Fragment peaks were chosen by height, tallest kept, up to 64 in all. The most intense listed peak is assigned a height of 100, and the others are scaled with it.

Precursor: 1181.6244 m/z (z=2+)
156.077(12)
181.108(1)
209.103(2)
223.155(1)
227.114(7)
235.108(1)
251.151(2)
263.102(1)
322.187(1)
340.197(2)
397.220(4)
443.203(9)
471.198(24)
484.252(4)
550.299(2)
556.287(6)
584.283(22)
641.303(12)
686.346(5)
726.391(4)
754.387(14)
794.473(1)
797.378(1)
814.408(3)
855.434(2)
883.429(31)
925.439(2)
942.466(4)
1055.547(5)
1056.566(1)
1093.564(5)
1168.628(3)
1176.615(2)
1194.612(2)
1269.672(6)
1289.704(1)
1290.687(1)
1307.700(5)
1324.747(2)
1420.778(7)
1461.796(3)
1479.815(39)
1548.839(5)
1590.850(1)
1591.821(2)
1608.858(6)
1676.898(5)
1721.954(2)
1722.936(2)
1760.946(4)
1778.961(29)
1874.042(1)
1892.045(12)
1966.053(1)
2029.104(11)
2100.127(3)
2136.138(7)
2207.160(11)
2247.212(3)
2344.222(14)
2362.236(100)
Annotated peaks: 156.077 [y1], 209.103 [y2-H2O], 223.155 [internal HL-CO], 227.114 [y2], 235.108 [a2], 251.151 [internal HL], 263.102 [b2], 322.187 [y3-H2O], 340.197 [y3], 397.220 [y4], 443.203 [a4], 471.198 [b4], 484.252 [y5], 556.287 [a5], 584.283 [b5], 641.303 [b6], 686.346 [y7], 726.391 [a7], 754.387 [b7], 797.378 [y8-NH3], 814.408 [y8], 855.434 [a8], 883.429 [b8], 925.439 [y9-NH3], 942.466 [y9], 1055.547 [y10], 1093.564 [b10], 1168.628 [y11], 1194.612 [b11], 1269.672 [y12], 1307.700 [b12], 1420.778 [b13], 1461.796 [y14-H2O], 1479.815 [y14], 1548.839 [b14], 1590.850 [y15-H2O], 1591.821 [y15-NH3], 1608.858 [y15], 1676.898 [b15], 1721.954 [y16], 1778.961 [y17], 1874.042 [y18-H2O], 1892.045 [y18], 2029.104 [y19], 2100.127 [y20], 2136.138 [b20], 2207.160 [b21], 2247.212 [y21], 2362.236 [p]
Potential peptides:
- DFAHLGLEPITLLQQTTSGLAH - 99%
PTMs: none | Elemental formula: C106H168N28O33 | Calculated mass: 2361.2329 Da | Error: +0.6 ppm | Intensity explained: 93% | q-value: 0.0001 | From protein: Serine/threonine-protein kinase/endoribonuclease IRE1 (ERN1, O75460) | Position in protein: 657-678 | Protein's organism: Homo sapiens | Observed mass: 2361.234 Da | Stretches of unproven order: P9-I10

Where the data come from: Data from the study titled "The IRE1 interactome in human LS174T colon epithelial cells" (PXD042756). In terms of species, the sample is from Homo sapiens. Experimental condition: strain: LS174T; material: colon epithelial cell line. Cleavage enzyme: trypsin. Spectrometer: Q Exactive. Fragments with a clear isotope pattern were recalculated as singly charged ions.